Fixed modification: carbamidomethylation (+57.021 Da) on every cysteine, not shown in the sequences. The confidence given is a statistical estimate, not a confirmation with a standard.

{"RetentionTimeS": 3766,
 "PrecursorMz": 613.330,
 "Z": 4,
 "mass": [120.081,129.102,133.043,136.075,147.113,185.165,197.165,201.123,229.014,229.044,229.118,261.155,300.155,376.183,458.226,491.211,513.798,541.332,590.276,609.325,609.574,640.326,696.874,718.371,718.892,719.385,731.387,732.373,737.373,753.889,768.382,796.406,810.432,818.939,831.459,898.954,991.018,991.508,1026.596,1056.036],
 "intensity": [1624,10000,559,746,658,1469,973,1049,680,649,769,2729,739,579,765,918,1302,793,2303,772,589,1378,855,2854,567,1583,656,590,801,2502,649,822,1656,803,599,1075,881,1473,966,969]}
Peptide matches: {"KLVEALCAEHQINLIKVDDNK": "almost certain, 99%"}
PTMs: only the fixed ones; Calculated monoisotopic mass: 2449.2999 Da; Intensity explained: 67%; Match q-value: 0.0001; Neutral mass: 2449.291 Da; Order not shown by the fragments: K1-E4, A8-E9, H10-Q11
Annotated peaks: 147.113 = y1, 261.155 = y2, 376.183 = y3, 491.211 = y4, 590.276 = y5, 718.371 = y6, 831.459 = y7, 718.892 = y12++, 818.939 = y14++, 898.954 = y15++, 991.018 = y17++, 541.332 = b5, 640.326 = b11++, 696.874 = b12++, 753.889 = b13++, 810.432 = b14++, 129.102 = y1-H2O, 201.123 = internal VE-CO, 229.118 = internal VE, 300.155 = internal VEA, 458.226 = internal KVDD, 133.043 = imm C(cam)

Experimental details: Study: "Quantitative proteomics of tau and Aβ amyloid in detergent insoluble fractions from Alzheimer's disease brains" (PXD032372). Source organism: Homo sapiens. Experimental condition: material: frontal cortex; clinical group: Alzheimer's disease. Protein digestion was performed with Lys-N. Peptides were fragmented with HCD and the spectra were recorded on Orbitrap Eclipse.